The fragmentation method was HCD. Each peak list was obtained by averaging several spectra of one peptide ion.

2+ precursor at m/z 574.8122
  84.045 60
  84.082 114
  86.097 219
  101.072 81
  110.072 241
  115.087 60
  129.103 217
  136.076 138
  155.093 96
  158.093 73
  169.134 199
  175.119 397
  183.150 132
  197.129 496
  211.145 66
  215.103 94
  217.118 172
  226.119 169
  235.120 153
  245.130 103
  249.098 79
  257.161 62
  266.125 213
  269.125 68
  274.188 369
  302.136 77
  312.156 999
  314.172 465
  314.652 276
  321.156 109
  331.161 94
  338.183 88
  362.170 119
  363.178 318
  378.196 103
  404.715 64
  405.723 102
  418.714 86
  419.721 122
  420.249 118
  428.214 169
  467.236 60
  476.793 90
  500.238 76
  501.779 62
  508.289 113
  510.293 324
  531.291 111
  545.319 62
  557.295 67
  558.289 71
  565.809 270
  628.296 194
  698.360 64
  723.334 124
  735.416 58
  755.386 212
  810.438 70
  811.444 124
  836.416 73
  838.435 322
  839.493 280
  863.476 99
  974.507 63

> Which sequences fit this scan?
1) ERQNLGIYR - 0.99

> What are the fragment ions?
84.045 -> imm. E-H2O, 86.097 -> imm. L/I, 101.072 -> imm. Q, 136.076 -> imm. Y, 158.093 -> y1-NH3, 175.119 -> y1, 269.125 -> b2-NH3, 321.156 -> y2-NH3, 338.183 -> y2, 501.779 -> y8-NH3^2, 508.289 -> y4, 510.293 -> y8^2, 565.809 -> precursor-H2O^2, 698.360 -> b6, 735.416 -> y6, 811.444 -> b7, 863.476 -> y7, 974.507 -> b8

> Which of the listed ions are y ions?
y1, y2, y4, y6, y7 and y8.

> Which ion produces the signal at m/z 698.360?
It is b6 at m/z 698.360: the first 6 residues (ERQNLG), charge 1+.